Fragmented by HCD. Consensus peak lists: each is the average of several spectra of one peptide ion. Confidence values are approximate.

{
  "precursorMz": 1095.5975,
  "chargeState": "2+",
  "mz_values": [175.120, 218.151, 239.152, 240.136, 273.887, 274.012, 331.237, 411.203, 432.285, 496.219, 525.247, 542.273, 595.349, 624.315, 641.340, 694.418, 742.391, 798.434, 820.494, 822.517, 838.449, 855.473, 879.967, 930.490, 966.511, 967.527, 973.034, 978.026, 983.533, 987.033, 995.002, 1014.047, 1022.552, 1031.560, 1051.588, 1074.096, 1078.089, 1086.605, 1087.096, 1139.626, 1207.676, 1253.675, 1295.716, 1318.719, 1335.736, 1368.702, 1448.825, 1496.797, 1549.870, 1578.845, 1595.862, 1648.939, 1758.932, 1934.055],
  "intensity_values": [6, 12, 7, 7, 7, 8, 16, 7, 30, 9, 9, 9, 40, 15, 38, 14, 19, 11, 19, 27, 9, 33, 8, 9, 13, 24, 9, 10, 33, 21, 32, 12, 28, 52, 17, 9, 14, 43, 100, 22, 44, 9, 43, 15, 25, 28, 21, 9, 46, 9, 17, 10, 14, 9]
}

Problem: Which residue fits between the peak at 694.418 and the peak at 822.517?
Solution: Between the peaks lies a gap of 128.099, matching lysine (K), for which the residue mass is 128.095.

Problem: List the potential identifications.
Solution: KQGNNVTLQGVNDKVYTLAK
Match confidence: high

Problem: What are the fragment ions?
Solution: 218.151 [y2] | 239.152 [b2-18] | 240.136 [b2-17] | 331.237 [y3] | 411.203 [b4-17] | 432.285 [y4] | 525.247 [b5-17] | 542.273 [b5] | 595.349 [y5] | 624.315 [b6-17] | 641.340 [b6] | 694.418 [y6] | 742.391 [b7] | 798.434 [b15(2+)] | 822.517 [y7] | 838.449 [b8-17] | 855.473 [b8] | 879.967 [b16(2+)] | 930.490 [b17(2+)] | 966.511 [b9-17] | 967.527 [y18(2+)] | 978.026 [b18-18(2+)] | 983.533 [b9] | 987.033 [b18(2+)] | 1014.047 [b19-17(2+)] | 1022.552 [b19(2+)] | 1031.560 [y19(2+)] | 1051.588 [y9] | 1086.605 [precursor-18(2+)] | 1087.096 [precursor-17(2+)] | 1139.626 [b11] | 1207.676 [y11] | 1253.675 [b12] | 1318.719 [y12-17] | 1335.736 [y12] | 1368.702 [b13] | 1448.825 [y13] | 1496.797 [b14] | 1549.870 [y14] | 1578.845 [b15-17] | 1595.862 [b15] | 1648.939 [y15] | 1758.932 [b16] | 1934.055 [y18]

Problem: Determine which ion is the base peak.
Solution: The peak at m/z 1087.096 is the ion precursor-17(2+), which here means the whole peptide after loss of ammonia.